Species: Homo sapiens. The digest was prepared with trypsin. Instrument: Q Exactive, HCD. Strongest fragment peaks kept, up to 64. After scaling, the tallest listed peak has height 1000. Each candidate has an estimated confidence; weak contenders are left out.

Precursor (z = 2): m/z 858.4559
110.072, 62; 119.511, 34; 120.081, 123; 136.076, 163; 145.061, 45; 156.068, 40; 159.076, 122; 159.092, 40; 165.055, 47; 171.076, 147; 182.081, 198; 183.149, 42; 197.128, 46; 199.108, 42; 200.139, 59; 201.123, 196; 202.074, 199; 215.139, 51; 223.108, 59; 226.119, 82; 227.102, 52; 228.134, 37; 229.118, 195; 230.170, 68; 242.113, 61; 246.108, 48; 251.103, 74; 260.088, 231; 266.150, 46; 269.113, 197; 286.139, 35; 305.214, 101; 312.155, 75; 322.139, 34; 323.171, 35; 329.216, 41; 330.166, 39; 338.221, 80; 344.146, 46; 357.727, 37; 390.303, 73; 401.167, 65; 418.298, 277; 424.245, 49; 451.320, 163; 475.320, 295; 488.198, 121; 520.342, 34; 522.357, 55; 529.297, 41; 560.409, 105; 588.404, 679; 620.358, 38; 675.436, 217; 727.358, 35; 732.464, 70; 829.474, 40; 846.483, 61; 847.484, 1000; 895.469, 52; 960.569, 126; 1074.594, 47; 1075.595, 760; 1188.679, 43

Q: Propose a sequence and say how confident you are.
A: [TMTpro]-LGISGDIDLTSASY
P(correct): 99%
Lower-ranked matches: -

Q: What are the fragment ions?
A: 182.081 (y1), 269.113 (y2), 418.298 (b1), 475.320 (b2), 588.404 (b3), 675.436 (b4), 732.464 (b5), 847.484 (b6), 960.569 (b7), 1075.595 (b8), 1188.679 (b9), 251.103 (y2-H2O), 322.139 (y3-H2O), 829.474 (b6-H2O), 390.303 (a1), 560.409 (a3), 145.061 (int SG), 159.076 (int SA), 197.128 (int LT-H2O), 201.123 (int IS), 215.139 (int LT), 229.118 (int DI), 246.108 (int SAS), 260.088 (int SGD), 286.139 (int GDI), 312.155 (int DLT-H2O), 330.166 (int DLT), 344.146 (int DID), 401.167 (int GDID), 136.076 (Y immonium), 305.214 (intact tag)

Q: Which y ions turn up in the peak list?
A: y1 and y2.

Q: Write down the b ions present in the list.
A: b1, b2, b3, b4, b5, b6, b7, b8 and b9.